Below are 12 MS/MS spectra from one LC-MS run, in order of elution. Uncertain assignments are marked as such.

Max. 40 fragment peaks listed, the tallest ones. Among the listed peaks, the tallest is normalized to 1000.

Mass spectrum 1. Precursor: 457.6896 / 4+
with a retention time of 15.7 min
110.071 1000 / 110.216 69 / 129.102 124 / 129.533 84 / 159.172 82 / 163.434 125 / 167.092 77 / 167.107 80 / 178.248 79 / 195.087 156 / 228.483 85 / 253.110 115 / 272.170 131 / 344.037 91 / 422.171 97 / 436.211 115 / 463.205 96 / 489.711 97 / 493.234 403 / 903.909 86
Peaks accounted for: no ion series assigned
Candidate peptides: not identified

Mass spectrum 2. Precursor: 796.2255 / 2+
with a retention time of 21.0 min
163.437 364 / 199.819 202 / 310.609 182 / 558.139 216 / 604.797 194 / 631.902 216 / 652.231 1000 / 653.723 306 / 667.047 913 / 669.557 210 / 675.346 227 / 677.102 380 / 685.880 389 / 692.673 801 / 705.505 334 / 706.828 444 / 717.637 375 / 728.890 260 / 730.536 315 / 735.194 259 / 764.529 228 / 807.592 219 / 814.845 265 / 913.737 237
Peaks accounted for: no ion series assigned
Candidate peptides: no reliable match

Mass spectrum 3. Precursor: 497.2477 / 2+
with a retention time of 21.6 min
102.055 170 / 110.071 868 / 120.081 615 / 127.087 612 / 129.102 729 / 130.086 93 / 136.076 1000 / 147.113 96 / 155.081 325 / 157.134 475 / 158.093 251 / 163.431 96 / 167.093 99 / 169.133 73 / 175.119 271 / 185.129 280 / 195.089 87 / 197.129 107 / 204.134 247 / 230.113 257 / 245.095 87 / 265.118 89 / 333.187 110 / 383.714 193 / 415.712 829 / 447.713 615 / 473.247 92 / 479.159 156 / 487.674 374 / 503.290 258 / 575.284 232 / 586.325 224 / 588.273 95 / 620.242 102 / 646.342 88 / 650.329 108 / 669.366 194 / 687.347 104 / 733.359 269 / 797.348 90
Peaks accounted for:
175.12 y1 +R
333.19 y3 +TG
503.29 y5 +GI
650.33 y6 +M[Oxidation]
447.71 y8++ +PM[Oxidation]
197.13 b2 +VP
158.09 y1-NH3
415.71 y8-CH4SO++
169.13 a2
Candidate peptides:
* VPM[Oxidation]M[Oxidation]GITGR, 0.85
Precursor mass error: +2.5 ppm
Cleavages seen: 6 of 8

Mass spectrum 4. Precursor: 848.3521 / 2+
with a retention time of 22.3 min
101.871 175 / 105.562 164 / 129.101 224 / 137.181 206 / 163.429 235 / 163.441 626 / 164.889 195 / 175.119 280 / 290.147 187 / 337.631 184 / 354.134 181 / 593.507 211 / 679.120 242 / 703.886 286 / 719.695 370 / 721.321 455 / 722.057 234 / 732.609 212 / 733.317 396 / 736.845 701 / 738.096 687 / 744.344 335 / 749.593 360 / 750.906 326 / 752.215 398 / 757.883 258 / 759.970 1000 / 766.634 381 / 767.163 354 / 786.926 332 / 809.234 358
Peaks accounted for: no ion series assigned
Candidate peptides: none found

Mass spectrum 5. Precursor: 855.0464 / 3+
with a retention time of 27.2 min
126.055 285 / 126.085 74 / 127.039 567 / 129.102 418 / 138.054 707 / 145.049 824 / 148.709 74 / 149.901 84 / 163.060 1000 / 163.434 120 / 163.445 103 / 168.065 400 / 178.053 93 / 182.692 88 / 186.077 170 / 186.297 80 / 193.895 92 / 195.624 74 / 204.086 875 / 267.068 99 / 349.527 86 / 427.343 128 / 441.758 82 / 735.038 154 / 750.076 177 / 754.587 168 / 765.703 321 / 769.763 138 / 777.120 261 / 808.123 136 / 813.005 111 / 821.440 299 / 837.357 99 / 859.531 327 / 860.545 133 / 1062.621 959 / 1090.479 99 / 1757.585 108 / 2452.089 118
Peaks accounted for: no ion series assigned
Candidate peptides: no reliable match

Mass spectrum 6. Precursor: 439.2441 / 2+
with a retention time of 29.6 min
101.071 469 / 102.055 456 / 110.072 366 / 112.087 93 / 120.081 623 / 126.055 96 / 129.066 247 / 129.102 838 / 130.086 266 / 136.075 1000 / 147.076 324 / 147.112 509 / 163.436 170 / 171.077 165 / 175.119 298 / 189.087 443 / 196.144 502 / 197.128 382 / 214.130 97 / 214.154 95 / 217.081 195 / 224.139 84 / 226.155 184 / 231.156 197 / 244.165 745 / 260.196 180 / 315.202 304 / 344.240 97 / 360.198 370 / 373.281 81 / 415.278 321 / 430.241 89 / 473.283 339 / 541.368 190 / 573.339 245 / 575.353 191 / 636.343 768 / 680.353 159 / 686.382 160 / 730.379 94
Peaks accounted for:
147.11 y1 +K
244.17 y2 +P
315.20 y3 +A
575.35 y5 +FL
129.10 y1-H2O
130.09 y1-NH3
226.16 y2-H2O
686.38 y6-NH3
147.08 a2
430.24 precursor-H2O++
101.07 Imm-Q
120.08 Imm-F
Candidate peptides:
* SSQFLAPK, 0.85
Precursor mass error: +3.6 ppm
Cleavages seen: 4 of 7

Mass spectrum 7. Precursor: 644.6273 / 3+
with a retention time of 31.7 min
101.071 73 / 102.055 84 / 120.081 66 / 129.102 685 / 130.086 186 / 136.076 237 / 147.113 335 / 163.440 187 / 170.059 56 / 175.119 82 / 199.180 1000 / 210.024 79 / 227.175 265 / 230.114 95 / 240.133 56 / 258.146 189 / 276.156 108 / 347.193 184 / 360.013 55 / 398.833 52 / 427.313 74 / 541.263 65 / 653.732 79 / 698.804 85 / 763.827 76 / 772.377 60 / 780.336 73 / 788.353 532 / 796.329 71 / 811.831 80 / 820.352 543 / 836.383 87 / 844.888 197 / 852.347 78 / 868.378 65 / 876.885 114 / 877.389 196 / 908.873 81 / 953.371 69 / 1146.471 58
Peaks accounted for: no ion series assigned
Candidate peptides: not identified

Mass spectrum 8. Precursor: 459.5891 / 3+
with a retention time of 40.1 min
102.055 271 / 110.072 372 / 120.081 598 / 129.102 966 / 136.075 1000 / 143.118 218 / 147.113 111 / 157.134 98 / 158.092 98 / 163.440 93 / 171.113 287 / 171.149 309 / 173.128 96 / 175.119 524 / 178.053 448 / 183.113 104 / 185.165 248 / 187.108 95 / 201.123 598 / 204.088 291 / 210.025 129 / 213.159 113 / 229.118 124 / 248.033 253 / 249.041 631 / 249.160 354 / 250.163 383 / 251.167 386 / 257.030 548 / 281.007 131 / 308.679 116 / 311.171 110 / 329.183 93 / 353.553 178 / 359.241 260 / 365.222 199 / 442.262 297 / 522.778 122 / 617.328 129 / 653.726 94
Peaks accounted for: no ion series assigned
Candidate peptides: none found

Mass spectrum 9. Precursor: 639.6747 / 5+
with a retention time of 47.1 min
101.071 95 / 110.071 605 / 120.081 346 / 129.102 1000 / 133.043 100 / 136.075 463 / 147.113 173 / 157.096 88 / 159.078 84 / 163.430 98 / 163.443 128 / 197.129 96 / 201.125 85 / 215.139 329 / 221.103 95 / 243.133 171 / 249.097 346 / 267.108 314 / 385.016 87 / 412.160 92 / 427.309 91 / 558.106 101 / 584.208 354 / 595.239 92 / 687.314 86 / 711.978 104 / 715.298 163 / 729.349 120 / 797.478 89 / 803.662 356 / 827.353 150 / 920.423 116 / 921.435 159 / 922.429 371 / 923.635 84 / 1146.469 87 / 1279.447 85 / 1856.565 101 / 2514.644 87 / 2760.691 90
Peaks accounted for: no ion series assigned
Candidate peptides: no confident match

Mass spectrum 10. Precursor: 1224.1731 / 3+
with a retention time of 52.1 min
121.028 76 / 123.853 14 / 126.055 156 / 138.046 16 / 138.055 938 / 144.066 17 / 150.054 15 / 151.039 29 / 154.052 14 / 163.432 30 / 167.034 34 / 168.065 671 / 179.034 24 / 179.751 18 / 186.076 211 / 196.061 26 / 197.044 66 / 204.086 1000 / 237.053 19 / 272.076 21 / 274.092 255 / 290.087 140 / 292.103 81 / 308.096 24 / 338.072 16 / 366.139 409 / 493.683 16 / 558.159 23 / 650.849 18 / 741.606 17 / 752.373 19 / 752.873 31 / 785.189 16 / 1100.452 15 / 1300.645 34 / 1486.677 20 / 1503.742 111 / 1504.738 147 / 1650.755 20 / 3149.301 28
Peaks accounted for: no ion series assigned
Candidate peptides: no confident match

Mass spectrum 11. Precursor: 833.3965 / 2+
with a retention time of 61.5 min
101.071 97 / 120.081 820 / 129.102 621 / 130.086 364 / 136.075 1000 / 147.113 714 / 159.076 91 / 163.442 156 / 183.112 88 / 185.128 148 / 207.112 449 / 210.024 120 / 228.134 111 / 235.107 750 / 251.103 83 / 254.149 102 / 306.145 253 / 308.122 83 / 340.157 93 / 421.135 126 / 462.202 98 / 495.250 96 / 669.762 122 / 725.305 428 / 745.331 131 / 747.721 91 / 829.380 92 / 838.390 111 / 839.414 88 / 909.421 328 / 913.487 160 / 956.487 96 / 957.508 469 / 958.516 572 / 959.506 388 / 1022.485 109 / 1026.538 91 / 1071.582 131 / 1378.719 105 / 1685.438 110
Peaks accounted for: no ion series assigned
Candidate peptides: unassigned

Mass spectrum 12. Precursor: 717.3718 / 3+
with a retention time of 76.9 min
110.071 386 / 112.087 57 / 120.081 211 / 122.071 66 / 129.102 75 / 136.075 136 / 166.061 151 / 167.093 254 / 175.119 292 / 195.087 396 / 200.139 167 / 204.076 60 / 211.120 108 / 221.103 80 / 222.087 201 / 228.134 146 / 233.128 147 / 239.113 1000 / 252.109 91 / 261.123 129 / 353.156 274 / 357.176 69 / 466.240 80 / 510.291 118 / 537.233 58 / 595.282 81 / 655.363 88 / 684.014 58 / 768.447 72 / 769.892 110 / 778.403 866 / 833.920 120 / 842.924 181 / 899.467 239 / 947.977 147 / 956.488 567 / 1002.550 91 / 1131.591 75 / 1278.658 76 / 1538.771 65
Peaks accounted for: no ion series assigned
Candidate peptides: unidentified

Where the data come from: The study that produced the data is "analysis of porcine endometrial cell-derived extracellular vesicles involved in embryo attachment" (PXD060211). The sample derives from Sus scrofa domesticus. The study asks how hormone treatment of primary porcine endometrial cells changes the protein cargo of their secreted extracellular vesicles and their effect on embryo attachment. Vesicles from untreated cells and from cells treated with diestrus-like estradiol plus progesterone were compared by proteomics, with three biological replicates per group. The sample: strain: primary endometrial cells; material: extracellular vesicles from cell culture medium; medium: DMEM without fetal bovine serum. Digested with trypsin. These spectra were measured on Q Exactive.